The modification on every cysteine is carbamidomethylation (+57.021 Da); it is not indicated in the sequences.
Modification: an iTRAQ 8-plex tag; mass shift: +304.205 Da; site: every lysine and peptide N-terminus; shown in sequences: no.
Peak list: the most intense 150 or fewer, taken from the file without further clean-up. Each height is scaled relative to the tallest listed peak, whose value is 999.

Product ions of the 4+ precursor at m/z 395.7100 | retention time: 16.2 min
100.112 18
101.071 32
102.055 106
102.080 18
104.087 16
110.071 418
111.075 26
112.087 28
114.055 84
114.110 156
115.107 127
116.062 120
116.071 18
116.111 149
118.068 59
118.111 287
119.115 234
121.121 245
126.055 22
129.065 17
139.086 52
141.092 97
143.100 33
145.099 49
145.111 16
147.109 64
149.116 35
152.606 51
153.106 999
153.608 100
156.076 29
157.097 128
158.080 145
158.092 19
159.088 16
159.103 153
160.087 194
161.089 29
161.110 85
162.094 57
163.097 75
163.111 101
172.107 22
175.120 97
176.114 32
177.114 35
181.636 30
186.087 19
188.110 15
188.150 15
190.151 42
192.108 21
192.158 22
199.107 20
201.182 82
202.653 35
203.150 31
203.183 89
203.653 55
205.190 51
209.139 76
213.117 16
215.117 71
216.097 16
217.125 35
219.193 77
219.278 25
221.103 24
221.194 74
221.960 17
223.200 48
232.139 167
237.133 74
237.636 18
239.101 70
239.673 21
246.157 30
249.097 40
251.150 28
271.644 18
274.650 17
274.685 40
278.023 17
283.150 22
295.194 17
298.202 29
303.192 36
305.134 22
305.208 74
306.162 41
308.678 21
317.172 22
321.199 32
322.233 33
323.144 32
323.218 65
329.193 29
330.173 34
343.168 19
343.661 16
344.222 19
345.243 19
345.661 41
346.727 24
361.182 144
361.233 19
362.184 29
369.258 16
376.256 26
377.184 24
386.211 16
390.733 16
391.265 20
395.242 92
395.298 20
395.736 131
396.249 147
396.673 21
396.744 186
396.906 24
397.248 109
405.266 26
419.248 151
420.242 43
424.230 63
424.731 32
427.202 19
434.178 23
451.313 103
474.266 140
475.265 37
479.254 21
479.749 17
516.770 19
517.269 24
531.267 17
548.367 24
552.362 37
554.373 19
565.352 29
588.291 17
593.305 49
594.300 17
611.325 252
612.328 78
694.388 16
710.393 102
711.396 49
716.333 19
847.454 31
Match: NEGQHVHLEGR (99%)
Modifications: only the fixed ones | Theoretical neutral mass: 1578.8170 Da | Mass error: -3.8 ppm | Share of listed intensity explained: 37% | Bonds covered: 9 of 10 | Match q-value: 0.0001 | Taxon: Penaeus vannamei | Observed mass: 1578.811 Da | Cleavage: one end was not made by the enzyme
Matched peaks: imm. Q at 101.071, imm. E at 102.055, imm. H at 110.071, imm. H 13C at 111.075, imm. R-NH3 at 112.087, tag reporter at 114.110, tag reporter at 115.107, tag reporter at 116.111, tag reporter at 118.111, tag reporter at 119.115, tag reporter at 121.121, y(1)-NH3 at 158.092, y(1) at 175.120, y(2)-NH3 at 215.117, y(2) at 232.139, y(5)++ at 306.162, GQH internal at 323.144, y(3)-H2O at 343.168, y(3) at 361.182, y(3) 13C at 362.184, a(1) at 391.265, b(1) at 419.248, y(7)++ at 424.230, y(7)++ 13C at 424.731, b(5)-NH3++ at 427.202, y(4) at 474.266, y(4) 13C at 475.265, y(8)-H2O++ at 479.254, y(8)-NH3++ at 479.749, y(9)++ at 516.770, y(9)++ 13C at 517.269, b(2)-NH3 at 531.267, b(3)-NH3 at 588.291, y(5)-NH3 at 594.300, y(5) at 611.325, y(5) 13C at 612.328, y(6) at 710.393, y(6) 13C at 711.396, y(7) at 847.454

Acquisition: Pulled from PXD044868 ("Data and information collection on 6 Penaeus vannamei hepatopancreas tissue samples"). Derived from Penaeus vannamei. Conditions of this sample: material: hepatopancreas; treatment: white spot syndrome virus infection; time: 12 h post infection. The digestion used trypsin. Acquisition was done on Q Exactive HF.